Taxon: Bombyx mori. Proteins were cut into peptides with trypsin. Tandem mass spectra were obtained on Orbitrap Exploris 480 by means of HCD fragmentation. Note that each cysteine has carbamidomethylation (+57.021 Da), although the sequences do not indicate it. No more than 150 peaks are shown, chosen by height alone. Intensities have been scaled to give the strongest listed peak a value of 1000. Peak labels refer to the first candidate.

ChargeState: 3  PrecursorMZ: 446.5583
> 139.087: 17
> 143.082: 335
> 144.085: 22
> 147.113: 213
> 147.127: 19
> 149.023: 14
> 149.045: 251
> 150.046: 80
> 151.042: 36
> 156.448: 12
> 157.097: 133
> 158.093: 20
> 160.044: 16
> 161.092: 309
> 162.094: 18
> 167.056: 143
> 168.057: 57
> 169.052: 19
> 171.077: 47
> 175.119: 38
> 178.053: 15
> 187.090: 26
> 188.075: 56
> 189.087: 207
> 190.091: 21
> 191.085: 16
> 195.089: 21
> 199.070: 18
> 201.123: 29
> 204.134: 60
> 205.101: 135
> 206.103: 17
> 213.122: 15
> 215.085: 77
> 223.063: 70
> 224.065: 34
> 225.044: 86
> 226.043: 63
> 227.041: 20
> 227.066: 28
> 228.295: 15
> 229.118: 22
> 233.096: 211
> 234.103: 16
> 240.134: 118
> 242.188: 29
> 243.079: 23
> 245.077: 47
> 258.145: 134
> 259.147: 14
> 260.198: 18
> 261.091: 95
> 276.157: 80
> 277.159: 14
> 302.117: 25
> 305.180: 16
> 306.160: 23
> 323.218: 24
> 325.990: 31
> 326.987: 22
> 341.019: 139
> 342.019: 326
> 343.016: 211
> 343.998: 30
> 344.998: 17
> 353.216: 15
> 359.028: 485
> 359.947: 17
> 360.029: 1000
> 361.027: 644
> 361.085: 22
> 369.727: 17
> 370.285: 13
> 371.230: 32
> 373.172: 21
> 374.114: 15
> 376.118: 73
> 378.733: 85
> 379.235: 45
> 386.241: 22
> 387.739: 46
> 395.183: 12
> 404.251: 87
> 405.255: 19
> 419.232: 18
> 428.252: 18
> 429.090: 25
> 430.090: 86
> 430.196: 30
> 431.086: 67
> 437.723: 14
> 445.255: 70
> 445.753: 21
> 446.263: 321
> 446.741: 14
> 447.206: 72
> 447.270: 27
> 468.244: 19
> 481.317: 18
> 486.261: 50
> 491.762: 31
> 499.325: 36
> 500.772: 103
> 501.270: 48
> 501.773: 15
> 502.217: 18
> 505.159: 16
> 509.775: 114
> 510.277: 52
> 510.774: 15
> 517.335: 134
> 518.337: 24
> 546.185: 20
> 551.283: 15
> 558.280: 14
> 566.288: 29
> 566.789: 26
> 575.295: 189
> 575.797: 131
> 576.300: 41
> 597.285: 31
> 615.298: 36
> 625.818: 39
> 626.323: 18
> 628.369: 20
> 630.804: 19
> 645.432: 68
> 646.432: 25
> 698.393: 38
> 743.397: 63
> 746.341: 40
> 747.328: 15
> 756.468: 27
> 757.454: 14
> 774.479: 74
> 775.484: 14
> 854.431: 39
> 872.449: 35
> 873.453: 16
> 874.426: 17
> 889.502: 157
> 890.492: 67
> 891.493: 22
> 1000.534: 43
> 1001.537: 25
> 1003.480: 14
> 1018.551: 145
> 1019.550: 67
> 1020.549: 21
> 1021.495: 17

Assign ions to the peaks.
y1 +K (147.113); y2 +E (276.157); y3 +K (404.251); y4 +L (517.335); y5 +K (645.432); y5(2+) (323.218); y6 +E (774.479); y6(2+) (387.739); y7 +D (889.502); y8 +E (1018.551); y8(2+) (509.775); y9(2+) +M (575.295); y10(2+) +T (625.818); b2 +ST (189.087); y2-18 (258.145); y3-18 (386.241); y4-18 (499.325); y6-18 (756.468); y6-17 (757.454); y6-18(2+) (378.733); y8-18 (1000.534); y8-18(2+) (500.772); y9-18(2+) (566.288); b2-18 (171.077); b3-18 (302.117); b5-18 (546.185); a2 (161.092); internal EKL-18 (353.216); internal KLK (370.285); internal EKL (371.230); internal DEK (373.172); internal MED (376.118); internal DEKL (486.261); internal EDEK (502.217); internal MEDE (505.159); a2 iso1 (162.094); b2 iso1 (190.091); y2-18 iso1 (259.147); y2 iso1 (277.159); y6-18(2+) iso1 (379.235); y3 iso1 (405.255); y8-18(2+) iso1 (501.270); y8-18(2+) iso2 (501.773); y8(2+) iso1 (510.277); y8(2+) iso2 (510.774); y4 iso1 (518.337); y9-18(2+) iso1 (566.789); y9(2+) iso1 (575.797); y9(2+) iso2 (576.300); y10(2+) iso1 (626.323); y5 iso1 (646.432); y6 iso1 (775.484); y8-18 iso1 (1001.537); y8 iso1 (1019.550); y8 iso2 (1020.549)

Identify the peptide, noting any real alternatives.
STMEDEKLKEK
Estimated confidence: 99%

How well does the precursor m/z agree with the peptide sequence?
The theoretical m/z is 446.5588, which gives an error of -1.0 ppm.

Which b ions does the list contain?
b2.

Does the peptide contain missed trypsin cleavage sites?
2, C-terminal to K7 and K9.